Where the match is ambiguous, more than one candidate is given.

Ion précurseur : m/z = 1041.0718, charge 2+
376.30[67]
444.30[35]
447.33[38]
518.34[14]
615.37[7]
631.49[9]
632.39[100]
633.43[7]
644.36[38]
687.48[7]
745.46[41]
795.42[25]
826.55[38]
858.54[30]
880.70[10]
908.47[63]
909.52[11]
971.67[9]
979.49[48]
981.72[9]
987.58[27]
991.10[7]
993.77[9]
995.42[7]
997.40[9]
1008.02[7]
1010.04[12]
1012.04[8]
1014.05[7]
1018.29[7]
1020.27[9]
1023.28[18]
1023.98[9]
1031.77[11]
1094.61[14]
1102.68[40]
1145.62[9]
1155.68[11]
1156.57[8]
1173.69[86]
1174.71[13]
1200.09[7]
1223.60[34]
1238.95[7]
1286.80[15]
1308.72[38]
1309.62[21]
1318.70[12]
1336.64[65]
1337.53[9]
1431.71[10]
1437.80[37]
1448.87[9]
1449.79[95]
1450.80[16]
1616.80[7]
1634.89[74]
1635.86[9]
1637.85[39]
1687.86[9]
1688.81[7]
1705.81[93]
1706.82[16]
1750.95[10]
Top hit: (tmt)-TIAEC(triox)LADELINAAK(tmt)
Certainty: very likely, 90%
Calculated mass: 2080.1128 Da; Mass error: +7.8 ppm; Explained intensity: 81%; Cleavages seen: 13 of 14; Protein match: Small ribosomal subunit protein uS7 (RPS5, P46782); Order not shown by the fragments: A3-E4
Labelled peaks: 376.30 -> y1, 444.30 -> b2, 447.33 -> y2, 518.34 -> y3, 615.37 -> y4-NH3, 632.39 -> y4, 633.43 -> y4 isotope, 644.36 -> b4, 745.46 -> y5, 795.42 -> b5, 858.54 -> y6, 908.47 -> b6, 909.52 -> b6 isotope, 979.49 -> b7, 987.58 -> y7, 1094.61 -> b8, 1102.68 -> y8, 1155.68 -> y9-H2O, 1156.57 -> y9-H2O isotope, 1173.69 -> y9, 1174.71 -> y9 isotope, 1223.60 -> b9, 1286.80 -> y10, 1318.70 -> b10-H2O, 1336.64 -> b10, 1337.53 -> b10 isotope, 1431.71 -> b11-H2O, 1437.80 -> y11, 1449.79 -> b11, 1450.80 -> b11 isotope, 1616.80 -> b13-H2O, 1634.89 -> b13, 1635.86 -> b13 isotope, 1637.85 -> y13, 1687.86 -> b14-H2O, 1705.81 -> b14, 1706.82 -> b14 isotope, 1750.95 -> y14

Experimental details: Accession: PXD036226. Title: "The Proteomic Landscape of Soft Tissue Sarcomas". Source species: Homo sapiens. FFPE deparaffinisation, heat lysis, FASP trypsin digestion, TMT 11-plex labelling with pooled reference (131C), high-pH reversed-phase fractionation into 10 fractions, nanoLC on C18 50 cm, Orbitrap Fusion Lumos SPS-MS3. The sample: material: formalin-fixed paraffin-embedded tumour tissue; clinical group: soft tissue sarcoma; mixed: 10 sarcoma patient samples plus pooled reference; fraction: high-pH fraction 04. Proteolysis: trypsin. The peptide ions were fragmented by CID; the mass spectrometer was Orbitrap Fusion Lumos. Fragment masses are of low resolution, good to about 0.5 m/z.